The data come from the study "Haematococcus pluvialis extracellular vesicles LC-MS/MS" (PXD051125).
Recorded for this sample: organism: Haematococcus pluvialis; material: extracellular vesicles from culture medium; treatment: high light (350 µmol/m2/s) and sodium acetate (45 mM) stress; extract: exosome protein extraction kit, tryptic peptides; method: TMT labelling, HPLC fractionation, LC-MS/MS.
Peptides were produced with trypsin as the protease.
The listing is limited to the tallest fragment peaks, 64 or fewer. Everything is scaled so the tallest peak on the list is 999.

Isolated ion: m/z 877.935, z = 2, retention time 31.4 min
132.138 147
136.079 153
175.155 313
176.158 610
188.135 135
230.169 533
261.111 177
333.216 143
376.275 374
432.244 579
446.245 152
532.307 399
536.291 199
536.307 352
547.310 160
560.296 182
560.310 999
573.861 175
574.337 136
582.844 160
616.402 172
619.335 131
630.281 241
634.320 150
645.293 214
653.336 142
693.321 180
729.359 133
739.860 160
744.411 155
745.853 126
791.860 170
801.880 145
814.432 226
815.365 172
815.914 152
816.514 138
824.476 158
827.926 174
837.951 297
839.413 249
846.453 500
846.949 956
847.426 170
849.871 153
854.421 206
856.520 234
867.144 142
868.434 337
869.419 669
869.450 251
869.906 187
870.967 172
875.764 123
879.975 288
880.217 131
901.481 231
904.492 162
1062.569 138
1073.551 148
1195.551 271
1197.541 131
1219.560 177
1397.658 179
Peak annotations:
- 376.275: y1
- 536.307: y2
- 1195.551: y8
- 432.244: b2
- 560.310: b3
- 1219.560: b9
- 333.216: a1
- 532.307: a3
- 869.419: p-NH3++
- 230.169: tag ion
Likeliest peptide: (+229.16)-MAQPNFGEDC(+57.02)K(+229.16) - 35%